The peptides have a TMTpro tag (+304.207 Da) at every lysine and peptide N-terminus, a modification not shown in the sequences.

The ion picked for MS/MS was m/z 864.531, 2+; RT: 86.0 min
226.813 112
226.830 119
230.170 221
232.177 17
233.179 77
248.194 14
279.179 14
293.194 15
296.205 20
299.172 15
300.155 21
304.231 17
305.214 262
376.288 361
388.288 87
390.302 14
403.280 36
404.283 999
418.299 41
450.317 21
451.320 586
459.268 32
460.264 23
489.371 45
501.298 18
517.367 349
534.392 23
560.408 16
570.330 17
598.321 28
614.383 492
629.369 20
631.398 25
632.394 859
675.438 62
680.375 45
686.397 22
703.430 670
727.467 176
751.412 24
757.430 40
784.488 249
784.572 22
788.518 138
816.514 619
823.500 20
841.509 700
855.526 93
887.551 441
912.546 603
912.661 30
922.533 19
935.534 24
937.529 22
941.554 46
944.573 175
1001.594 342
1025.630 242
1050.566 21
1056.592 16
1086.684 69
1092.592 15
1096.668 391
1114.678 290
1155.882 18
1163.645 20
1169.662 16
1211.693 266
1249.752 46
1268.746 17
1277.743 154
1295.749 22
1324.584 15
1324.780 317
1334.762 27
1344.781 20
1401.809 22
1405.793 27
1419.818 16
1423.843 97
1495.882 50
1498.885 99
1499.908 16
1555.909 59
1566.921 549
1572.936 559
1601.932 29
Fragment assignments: 451.32 = y1, 614.38 = y2, 727.47 = y3, 784.49 = y4, 841.51 = y5, 912.55 = y6, 1025.63 = y7, 1096.67 = y8, 1211.69 = y9, 1324.78 = y10, 404.28 = b1, 517.37 = b2, 632.39 = b3, 703.43 = b4, 816.51 = b5, 887.55 = b6, 944.57 = b7, 1001.59 = b8, 1114.68 = b9, 1277.74 = b10, 376.29 = a1, 489.37 = a2, 675.44 = a4, 788.52 = a5, 1086.68 = a9, 1249.75 = a10, 855.53 = prec-H2O++, 299.17 = int. LAGG, 300.16 = int. IDA, 305.21 = tag ion
Peptide candidates: {"VIDALAGGLYK": "99%"}
Mods: only the fixed ones
Chemical formula: C68[13C]14H136N14[15N]4O21
Calculated monoisotopic mass: 1727.0479 Da
Bond coverage: 10 of 10
Protein's organism: Bdellovibrio bacteriovorus
Neutral mass: 1727.047 Da
Residues whose order the peaks leave open: none

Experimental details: This one is from Bdellovibrio bacteriovorus HD100. Sample conditions: strain: HD100 and K-12 MG1655; material: cell pellet; genotype: wild type; medium: Ca/HEPES buffer. The protease used was trypsin. Instrument = Orbitrap Fusion Lumos.